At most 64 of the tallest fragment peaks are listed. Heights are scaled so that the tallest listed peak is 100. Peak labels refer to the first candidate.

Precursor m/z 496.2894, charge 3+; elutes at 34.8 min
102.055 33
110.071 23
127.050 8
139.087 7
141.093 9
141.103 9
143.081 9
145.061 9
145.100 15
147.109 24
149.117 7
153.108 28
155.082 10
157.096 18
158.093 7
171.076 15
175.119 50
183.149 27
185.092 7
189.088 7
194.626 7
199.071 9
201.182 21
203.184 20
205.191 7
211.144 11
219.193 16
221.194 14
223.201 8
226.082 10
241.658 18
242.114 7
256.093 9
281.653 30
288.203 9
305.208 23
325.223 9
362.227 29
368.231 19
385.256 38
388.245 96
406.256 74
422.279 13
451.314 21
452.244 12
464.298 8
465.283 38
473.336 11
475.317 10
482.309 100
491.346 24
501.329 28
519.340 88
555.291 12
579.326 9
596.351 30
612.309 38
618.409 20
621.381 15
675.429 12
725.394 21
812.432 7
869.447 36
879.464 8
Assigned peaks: 175.119 is y1 +R, 288.203 is y2 +L, 385.256 is y3 +P, 482.309 is y4 +P, 241.658 is y4^2, 596.351 is y5 +N, 725.394 is y6 +E, 812.432 is y7 +S, 869.447 is y8 +G, 406.256 is b1 +(itraq8)-T, 519.340 is b2 +L, 618.409 is b3 +V, 675.429 is b4 +G, 158.093 is y1-NH3, 368.231 is y3-NH3, 464.298 is y4-H2O, 465.283 is y4-NH3, 579.326 is y5-NH3, 501.329 is b2-H2O, 491.346 is a2, 127.050 is internal GS-H2O, 145.061 is internal GS, 157.096 is internal VG, 183.149 is internal PL-CO, 211.144 is internal PL, 102.055 is Imm-E
Best match: (itraq8)-TLVGSENPPLR (secure)
Mods: an iTRAQ 8-plex tag on the N-terminus
Formula: C58[13C]7H111N18[15N]O20
Theoretical neutral mass: 1485.8458 Da
Matched intensity: 54%

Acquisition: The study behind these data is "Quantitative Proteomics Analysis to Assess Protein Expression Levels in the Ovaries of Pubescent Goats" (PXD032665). The sample was obtained from Capra hircus. Conditions of this sample: strain: Anhui white goat; material: ovary; itraq mix: prepubertal and pubertal ovaries. Digestion enzyme: trypsin. Mass spectrometer used: Q Exactive HF.